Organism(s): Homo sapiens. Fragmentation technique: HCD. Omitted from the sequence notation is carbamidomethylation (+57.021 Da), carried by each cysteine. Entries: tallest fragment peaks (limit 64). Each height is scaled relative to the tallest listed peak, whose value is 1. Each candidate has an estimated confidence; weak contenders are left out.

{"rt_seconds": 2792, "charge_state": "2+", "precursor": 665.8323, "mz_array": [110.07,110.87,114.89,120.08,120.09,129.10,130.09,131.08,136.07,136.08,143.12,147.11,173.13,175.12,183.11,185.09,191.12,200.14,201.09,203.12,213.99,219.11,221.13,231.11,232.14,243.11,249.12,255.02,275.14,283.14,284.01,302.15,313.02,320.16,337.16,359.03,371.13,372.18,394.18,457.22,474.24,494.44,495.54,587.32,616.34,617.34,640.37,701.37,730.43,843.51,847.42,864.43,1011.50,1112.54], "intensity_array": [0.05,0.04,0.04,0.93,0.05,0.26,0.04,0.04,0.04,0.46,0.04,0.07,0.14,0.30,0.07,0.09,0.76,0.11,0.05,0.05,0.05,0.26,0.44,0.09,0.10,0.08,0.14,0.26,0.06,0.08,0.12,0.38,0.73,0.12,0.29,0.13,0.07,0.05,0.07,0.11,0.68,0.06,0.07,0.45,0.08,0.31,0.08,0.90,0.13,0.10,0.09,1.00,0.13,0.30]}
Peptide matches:
- AFTFYNINQGR | 99%
Chemical formula: C61H87N17O17; Precursor mass error: +2.6 ppm; Intensity explained: 65%; From protein: Metallophosphoesterase domain-containing protein 1 (MPPED1, O15442); Location: 57-67; Taxon: Homo sapiens; Residues the ladder does not order: A1-F2, N8-Q9
Assigned peaks: 175.12 y1 | 232.14 y2 | 474.24 y4 | 587.32 y5 | 701.37 y6 | 864.43 y7 | 1011.50 y8 | 1112.54 y9 | 219.11 b2 | 320.16 b3 | 457.22 y4-NH3 | 302.15 b3-H2O | 191.12 a2 | 221.13 int. FT-CO | 231.11 int. FT-H2O | 243.11 int. NQ | 249.12 int. FT | 120.08 Imm-F | 136.08 Imm-Y